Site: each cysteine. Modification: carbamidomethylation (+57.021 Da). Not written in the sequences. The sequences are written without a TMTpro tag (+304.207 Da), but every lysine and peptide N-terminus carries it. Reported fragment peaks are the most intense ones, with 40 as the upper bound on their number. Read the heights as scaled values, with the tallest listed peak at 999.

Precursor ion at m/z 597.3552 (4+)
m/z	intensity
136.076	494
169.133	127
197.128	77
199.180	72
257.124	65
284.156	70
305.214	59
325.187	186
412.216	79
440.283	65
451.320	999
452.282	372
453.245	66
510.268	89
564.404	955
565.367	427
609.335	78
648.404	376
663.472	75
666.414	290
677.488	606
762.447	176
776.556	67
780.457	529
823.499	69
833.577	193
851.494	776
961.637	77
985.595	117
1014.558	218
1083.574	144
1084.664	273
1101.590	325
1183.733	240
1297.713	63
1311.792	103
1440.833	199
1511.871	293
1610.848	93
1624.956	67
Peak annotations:
  451.320 y1
  564.404 y2
  677.488 y3
  776.556 y4
  833.577 y5
  961.637 y6
  452.282 b1
  565.367 b2
  666.414 b3
  780.457 b4
  851.494 b5
  1014.558 b6
  1101.590 b7
  1297.713 b9
  1610.848 b12
  648.404 b3-18
  762.447 b4-18
  1083.574 b7-18
  823.499 a5
  169.133 internal PV-28
  197.128 internal PV
  257.124 internal QQ
  325.187 internal PVQ
  412.216 internal SPVQ
  453.245 internal PVQQ
  510.268 internal PVQQG
  609.335 internal PVQQGV
  136.076 Y immonium
  305.214 whole tag
Peptide: FLTNAYSPVQQGVIIK
P(correct): 0.99
Mods: only the fixed ones
Precursor mass error: -0.0 ppm
Bond coverage: 14 of 15
Taxon: Rattus norvegicus
Observed mass: 2385.392 Da
Order taken from the database: P8-V9

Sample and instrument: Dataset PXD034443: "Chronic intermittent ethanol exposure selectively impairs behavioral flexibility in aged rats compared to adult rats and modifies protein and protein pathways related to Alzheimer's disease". The analysed material came from Rattus norvegicus. Conditions of this sample: material: hippocampus; time: young adult (8 weeks old at start); tmt mix: ethanol gavage and water gavage rats; fraction: 21. Protease used: trypsin. Instrument used: Q Exactive HF.